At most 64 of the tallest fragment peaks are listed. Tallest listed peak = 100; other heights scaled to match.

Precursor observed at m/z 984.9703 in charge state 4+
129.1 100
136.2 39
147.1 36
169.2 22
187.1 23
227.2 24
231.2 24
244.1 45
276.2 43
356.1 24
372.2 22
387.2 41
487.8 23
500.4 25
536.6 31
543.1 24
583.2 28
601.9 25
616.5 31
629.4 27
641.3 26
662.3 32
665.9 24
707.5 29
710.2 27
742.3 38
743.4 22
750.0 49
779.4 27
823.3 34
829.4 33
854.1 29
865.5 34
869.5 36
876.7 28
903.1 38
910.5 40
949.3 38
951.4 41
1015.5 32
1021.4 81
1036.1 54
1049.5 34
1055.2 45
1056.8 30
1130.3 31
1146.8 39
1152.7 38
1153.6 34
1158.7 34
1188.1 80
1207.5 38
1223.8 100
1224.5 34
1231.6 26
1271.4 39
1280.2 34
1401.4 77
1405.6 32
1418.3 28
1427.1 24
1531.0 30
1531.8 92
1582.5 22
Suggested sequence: FKETGVITPEEFLAAGDHIVHHCPTWQWSAGEESK (0.70); or FKETGVITPEEFLAAGDHLVHHCPTWQWSAGEESK (0.25)
The I/L forms fit the peaks equally well.
Measured neutral mass: 3935.852 Da
Peak labels (top candidate): 1223.8 [y22++], 129.1 [y1-H2O+], 1021.4 [y9+], 1188.1 [y21++], 750.0 [y19+++], 1055.2 [y28+++], 276.2 [b2+], 1146.8 [b21++], 1152.7 [y20++], 903.1 [y24+++ or b17++], 1207.5 [y10+], 147.1 [y1+], 1280.2 [y23++], 823.3 [y14++], 1405.6 [y12+], 662.3 [b6+], 1130.3 [b30+++], 616.5 [b11++], 1531.0 [y27++], 854.1 [y23+++], 707.5 [y7+], 1418.3 [y25++], 876.7 [b8+], 1231.6 [b11+], 665.9 [y17+++]

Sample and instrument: Species of origin: Xenopus laevis. Conditions of this sample: material: egg extract; extract: biotinylated H3.3 N-terminal tail peptide pull-down, streptavidin beads. For digestion, trypsin was used. For these measurements the instrument was Orbitrap Fusion and fragmentation was done by HCD. Low-resolution MS/MS; allow 0.5 m/z on fragment masses.